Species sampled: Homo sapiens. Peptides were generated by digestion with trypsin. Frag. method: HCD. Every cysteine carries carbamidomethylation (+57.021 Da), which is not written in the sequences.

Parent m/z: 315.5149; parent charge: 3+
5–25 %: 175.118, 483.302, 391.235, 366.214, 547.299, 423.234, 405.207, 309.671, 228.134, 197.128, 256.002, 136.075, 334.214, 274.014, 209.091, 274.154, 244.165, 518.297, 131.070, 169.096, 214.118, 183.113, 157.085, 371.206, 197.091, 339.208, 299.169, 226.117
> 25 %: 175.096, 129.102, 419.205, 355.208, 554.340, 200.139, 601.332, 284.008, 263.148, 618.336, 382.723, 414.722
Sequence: VNLAKPM[Oxidation]R 99%
Modifications: oxidation on M7 | Molecular formula: C40H73N13O11S | Theoretical neutral mass: 943.5273 Da | Share of listed intensity explained: 44% | Bonds covered: 6 of 7 | Source protein: Peptidyl-prolyl cis-trans isomerase E (PPIE, Q9UNP9) | Residues: 79-86 | Measured neutral mass: 943.523 Da
Peak labels: 175.118 = y(1) | 419.205 = y(3) | 547.299 = y(4) | 274.154 = y(4)++ | 618.336 = y(5) | 309.671 = y(5)++ | 366.214 = y(6)++ | 423.234 = y(7)++ | 214.118 = b(2) | 355.208 = y(3)-CH4SO | 483.302 = y(4)-CH4SO | 554.340 = y(5)-CH4SO | 334.214 = y(6)-CH4SO++ | 391.235 = y(7)-CH4SO++ | 414.722 = y(7)-NH3++ | 197.091 = b(2)-NH3 | 299.169 = NLA internal